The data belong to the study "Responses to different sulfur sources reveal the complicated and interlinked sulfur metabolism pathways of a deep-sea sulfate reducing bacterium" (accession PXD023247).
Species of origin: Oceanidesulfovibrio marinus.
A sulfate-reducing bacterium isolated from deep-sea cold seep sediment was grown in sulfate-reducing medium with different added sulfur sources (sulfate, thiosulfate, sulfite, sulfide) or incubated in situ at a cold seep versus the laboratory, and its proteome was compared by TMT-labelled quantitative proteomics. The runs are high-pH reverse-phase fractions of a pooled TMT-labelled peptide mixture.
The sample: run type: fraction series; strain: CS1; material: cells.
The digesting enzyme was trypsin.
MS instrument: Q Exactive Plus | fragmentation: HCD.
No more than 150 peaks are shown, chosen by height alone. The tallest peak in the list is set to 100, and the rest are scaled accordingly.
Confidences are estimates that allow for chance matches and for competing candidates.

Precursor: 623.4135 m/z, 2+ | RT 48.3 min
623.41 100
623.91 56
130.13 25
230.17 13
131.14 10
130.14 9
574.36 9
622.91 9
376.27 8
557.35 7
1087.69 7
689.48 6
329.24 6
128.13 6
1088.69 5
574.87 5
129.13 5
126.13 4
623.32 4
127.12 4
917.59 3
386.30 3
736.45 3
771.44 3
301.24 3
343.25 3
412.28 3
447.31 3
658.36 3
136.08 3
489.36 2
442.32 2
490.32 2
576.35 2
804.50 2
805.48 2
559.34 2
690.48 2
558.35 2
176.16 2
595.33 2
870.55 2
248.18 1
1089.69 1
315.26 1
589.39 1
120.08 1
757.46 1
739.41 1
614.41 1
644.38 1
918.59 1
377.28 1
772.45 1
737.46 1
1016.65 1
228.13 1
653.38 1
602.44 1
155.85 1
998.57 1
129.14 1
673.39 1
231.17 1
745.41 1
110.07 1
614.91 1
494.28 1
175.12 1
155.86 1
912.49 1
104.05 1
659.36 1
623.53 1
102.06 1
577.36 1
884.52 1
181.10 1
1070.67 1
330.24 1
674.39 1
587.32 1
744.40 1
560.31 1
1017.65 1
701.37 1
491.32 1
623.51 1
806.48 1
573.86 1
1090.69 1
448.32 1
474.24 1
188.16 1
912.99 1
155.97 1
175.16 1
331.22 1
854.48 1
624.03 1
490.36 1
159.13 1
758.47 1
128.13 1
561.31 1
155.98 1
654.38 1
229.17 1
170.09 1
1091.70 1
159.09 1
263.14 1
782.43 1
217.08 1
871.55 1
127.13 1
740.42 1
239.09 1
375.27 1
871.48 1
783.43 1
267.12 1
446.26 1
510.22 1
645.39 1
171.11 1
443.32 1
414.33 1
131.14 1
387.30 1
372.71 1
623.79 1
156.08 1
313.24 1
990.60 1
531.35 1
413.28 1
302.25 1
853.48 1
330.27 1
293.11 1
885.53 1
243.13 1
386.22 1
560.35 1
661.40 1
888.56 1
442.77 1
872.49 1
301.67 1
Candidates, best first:
1) [TMT6plex]-VLDSLLK[TMT6plex] | confident
Mods: a TMT 6/10/11-plex tag on the N-terminus and a TMT 6/10/11-plex tag on K7 | Formula: C52[13C]8H106N10[15N]2O15 | Intensity explained: 57% | Backbone bonds with an ion: 6 of 6 | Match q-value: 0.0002
Marked peaks: 376.27 -> y1, 489.36 -> y2, 602.44 -> y3, 689.48 -> y4, 804.50 -> y5, 917.59 -> y6, 329.24 -> b1, 442.32 -> b2, 557.35 -> b3, 644.38 -> b4, 757.46 -> b5, 870.55 -> b6, 301.24 -> a1, 414.33 -> a2, 614.41 -> parent-18^2+, 623.41 -> parent^2+, 230.17 -> tag ion, 126.13 -> reporter ion, 127.12 -> reporter ion, 127.13 -> reporter ion, 128.13 -> reporter ion, 128.13 -> reporter ion, 129.13 -> reporter ion, 129.14 -> reporter ion, 130.13 -> reporter ion, 130.14 -> reporter ion, 131.14 -> reporter ion, 131.14 -> reporter ion, 231.17 -> tag ion 13C, 302.25 -> a1 13C, 330.24 -> b1 13C, 377.28 -> y1 13C, 443.32 -> b2 13C, 490.36 -> y2 13C, 558.35 -> b3 13C, 614.91 -> parent-18^2+ 13C, 645.39 -> b4 13C, 690.48 -> y4 13C, 758.47 -> b5 13C, 871.55 -> b6 13C, 918.59 -> y6 13C